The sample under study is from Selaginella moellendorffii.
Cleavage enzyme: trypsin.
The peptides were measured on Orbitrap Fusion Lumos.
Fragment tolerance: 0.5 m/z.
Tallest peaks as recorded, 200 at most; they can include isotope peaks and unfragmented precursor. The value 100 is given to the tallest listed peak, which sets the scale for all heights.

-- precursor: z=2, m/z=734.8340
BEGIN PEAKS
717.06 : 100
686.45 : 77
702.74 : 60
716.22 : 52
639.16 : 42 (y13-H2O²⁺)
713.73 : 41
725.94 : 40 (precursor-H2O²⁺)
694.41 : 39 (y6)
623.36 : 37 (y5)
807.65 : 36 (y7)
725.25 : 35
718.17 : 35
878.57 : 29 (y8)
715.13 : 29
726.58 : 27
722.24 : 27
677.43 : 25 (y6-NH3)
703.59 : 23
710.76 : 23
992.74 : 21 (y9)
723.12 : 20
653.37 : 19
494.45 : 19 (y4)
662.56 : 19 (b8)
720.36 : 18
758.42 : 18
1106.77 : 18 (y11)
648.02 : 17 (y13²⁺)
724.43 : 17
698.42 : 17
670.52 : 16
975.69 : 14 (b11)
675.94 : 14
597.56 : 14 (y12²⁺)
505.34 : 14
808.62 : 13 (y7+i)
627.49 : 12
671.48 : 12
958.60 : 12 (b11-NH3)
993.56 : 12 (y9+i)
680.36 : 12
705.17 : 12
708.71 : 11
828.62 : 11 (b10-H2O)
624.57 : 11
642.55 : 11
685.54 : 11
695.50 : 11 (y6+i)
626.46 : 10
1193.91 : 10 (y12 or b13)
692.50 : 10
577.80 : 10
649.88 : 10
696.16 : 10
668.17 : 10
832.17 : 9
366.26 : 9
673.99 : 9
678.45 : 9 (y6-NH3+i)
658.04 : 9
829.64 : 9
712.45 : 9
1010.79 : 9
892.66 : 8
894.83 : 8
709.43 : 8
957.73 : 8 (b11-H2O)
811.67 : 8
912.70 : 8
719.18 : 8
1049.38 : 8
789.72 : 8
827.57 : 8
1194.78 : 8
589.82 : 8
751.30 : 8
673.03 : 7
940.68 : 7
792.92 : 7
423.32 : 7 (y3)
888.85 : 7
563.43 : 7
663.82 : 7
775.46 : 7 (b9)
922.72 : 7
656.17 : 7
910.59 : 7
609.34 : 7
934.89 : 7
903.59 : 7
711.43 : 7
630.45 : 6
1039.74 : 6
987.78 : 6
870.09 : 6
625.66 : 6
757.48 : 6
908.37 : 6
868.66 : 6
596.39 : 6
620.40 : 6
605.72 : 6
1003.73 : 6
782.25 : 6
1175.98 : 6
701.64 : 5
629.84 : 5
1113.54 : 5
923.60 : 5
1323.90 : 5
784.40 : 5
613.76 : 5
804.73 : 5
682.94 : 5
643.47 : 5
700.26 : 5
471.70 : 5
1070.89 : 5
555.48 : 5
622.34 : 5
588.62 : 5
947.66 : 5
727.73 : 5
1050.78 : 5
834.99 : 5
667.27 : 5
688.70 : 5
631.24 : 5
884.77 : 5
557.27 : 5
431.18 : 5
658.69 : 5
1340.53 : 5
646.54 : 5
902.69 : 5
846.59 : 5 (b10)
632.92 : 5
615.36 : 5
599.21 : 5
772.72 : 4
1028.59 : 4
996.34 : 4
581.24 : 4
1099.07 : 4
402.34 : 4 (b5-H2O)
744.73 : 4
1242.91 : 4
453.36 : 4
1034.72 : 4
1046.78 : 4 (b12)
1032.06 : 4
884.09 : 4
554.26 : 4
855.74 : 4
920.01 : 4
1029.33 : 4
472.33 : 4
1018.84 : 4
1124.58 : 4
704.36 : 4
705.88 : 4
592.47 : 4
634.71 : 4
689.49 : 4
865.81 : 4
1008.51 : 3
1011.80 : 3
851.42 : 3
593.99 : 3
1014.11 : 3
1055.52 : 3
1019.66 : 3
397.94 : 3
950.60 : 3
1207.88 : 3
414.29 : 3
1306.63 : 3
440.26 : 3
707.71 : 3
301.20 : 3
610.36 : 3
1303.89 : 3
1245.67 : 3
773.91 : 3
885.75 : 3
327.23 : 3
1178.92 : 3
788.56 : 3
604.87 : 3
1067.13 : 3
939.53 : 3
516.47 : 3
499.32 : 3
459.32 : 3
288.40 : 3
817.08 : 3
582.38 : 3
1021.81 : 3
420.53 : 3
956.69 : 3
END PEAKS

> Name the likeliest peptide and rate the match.
* SSTSGGNALAEAM(ox)EK (prob. 99%)

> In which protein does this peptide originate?
TF-B3 domain-containing protein (SELMODRAFT_430108, D8T8C7), residues 107 to 121; it is shared, with other genes numbering 1.

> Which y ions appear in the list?
y3, y4, y5, y6, y7, y8, y9, y11, y12 and y13.